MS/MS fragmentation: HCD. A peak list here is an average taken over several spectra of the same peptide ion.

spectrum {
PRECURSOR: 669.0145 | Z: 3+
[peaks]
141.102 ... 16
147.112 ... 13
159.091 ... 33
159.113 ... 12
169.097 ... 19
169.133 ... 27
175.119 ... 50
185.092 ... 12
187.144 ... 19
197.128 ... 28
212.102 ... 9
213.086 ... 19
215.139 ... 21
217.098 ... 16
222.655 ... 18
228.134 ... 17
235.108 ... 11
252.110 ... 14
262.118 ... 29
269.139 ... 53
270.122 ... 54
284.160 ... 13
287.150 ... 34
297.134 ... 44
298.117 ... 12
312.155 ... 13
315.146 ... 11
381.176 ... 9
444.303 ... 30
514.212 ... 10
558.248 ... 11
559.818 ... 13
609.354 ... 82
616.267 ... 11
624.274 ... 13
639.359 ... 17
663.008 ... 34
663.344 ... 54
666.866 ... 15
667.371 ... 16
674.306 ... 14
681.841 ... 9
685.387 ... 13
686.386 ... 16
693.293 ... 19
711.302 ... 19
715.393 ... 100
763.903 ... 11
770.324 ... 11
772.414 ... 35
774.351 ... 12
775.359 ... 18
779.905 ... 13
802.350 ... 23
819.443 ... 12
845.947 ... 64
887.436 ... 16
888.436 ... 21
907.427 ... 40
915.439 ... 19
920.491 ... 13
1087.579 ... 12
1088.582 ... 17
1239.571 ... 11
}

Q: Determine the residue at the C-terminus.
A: Residue: arginine (R).

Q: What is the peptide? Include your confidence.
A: QWFNPDVSVIYPDRIR
Posterior probability: 99%

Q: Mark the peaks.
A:
y12^2: 715.39
y10^2: 609.35
y14^2: 845.95
parent-NH3^3: 663.34
y1: 175.12
b2-H2O: 297.13
y13^2: 772.41
parent-H2O^3: 663.01
a2: 287.15
W immonium: 159.09
y3: 444.30
int(FN): 262.12
int(PD): 213.09
y3^2: 222.66
y5-NH3: 639.36
y11^2 isotope: 667.37
y11^2: 666.87
y9^2: 559.82
int(PDV): 312.16
b2-NH3: 298.12
int(PD-CO): 185.09
y6: 819.44
b4-H2O: 558.25
b6-H2O: 770.32
y13-NH3^2: 763.90
b2: 315.15
int(NP): 212.10